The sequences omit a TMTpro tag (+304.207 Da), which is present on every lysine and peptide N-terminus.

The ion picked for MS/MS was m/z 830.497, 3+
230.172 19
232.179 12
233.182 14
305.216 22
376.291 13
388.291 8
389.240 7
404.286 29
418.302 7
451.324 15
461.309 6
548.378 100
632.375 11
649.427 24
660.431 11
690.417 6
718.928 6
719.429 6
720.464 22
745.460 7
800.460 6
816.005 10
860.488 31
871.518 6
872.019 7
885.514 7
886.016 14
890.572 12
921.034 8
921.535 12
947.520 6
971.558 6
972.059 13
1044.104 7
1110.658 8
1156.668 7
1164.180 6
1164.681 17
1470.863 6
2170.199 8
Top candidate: VGGNLDSKGYGIATPK
Reliability: very strong, 99%
Mods: only the fixed ones
Cleavages seen: 13 of 15
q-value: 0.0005
Measured neutral mass: 2488.469 Da
Peaks accounted for:
305.22 → whole tag
376.29 → a_1
404.29 → b_1
451.32 → y_1
461.31 → b_2
548.38 → y_2
632.38 → b_4
649.43 → y_3
690.42 → b_8++
718.93 → b_9++
719.43 → b_9++ 13C
720.46 → y_4
745.46 → b_5
800.46 → b_10++
860.49 → b_6
885.51 → b_12++
886.02 → b_12++ 13C
890.57 → y_6
921.03 → b_13++
921.54 → b_13++ 13C
947.52 → b_7
971.56 → b_14++
972.06 → b_14++ 13C
1110.66 → y_8

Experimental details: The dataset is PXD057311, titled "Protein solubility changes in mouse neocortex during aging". Sample organism: Mus musculus. Recorded for this sample: run type: fraction series; material: neocortex; fraction: basic pH fraction 20. Protein cleavage by trypsin. MS2 spectra: HCD, acquired on Orbitrap Exploris 480.